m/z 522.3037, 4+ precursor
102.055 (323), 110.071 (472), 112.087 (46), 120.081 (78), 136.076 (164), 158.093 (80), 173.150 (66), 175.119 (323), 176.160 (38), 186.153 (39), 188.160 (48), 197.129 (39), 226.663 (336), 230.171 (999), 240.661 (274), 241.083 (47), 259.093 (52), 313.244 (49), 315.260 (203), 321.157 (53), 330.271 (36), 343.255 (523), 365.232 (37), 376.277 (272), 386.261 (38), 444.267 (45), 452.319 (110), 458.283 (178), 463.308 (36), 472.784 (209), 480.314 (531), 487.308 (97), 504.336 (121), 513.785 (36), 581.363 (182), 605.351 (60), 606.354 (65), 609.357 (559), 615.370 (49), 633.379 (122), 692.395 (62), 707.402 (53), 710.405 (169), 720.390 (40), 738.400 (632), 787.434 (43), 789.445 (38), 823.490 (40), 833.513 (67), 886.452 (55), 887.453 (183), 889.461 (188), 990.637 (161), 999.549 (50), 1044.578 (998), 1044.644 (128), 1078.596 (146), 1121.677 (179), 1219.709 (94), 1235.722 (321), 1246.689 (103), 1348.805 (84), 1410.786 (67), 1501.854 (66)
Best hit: (tmt)-LHEEINMK(tmt)EQK(tmt)
P(correct): 0.99
Modifications: a TMT 6/10/11-plex tag on the N-terminus, a TMT 6/10/11-plex tag on K8 and a TMT 6/10/11-plex tag on K11
Theoretical neutral mass: 2085.1861 Da
Backbone bonds with an ion: 10 of 10
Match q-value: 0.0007
Protein match: Golgin subfamily B member 1 (GOLGB1, Q14789)
Residues: 2373-2383
Species: Homo sapiens
Measured neutral mass: 2085.186 Da
Peak labels: 102.055 is Imm-E, 110.071 is Imm-H, 230.171 is cleaved tag, 240.661 is b2(2+), 241.083 is internal EE-H2O, 259.093 is internal EE, 315.260 is a1, 343.255 is b1, 376.277 is y1, 452.319 is a2, 480.314 is b2, 487.308 is y2-NH3, 504.336 is y2, 581.363 is a3, 609.357 is b3, 615.370 is y3-H2O, 633.379 is y3, 710.405 is a4, 720.390 is b4-H2O, 738.400 is b4, 990.637 is y4, 1121.677 is y5, 1235.722 is y6, 1348.805 is y7

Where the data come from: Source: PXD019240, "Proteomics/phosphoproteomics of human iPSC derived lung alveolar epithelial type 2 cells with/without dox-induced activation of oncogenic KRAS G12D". This one is from Homo sapiens. Recorded for this sample: strain: iPSC line with NKX2-1 GFP and SFTPC tdTomato reporters; material: iPSC-derived alveolar epithelial type 2 cells; genotype: doxycycline-inducible KRAS G12D in AAVS1; extract: whole proteome; tmt mix: doxycycline vs vehicle. Digestion protease: trypsin. Analysis was carried out on Q Exactive HF-X. The software merged each recognised isotope cluster into one peak at charge 1.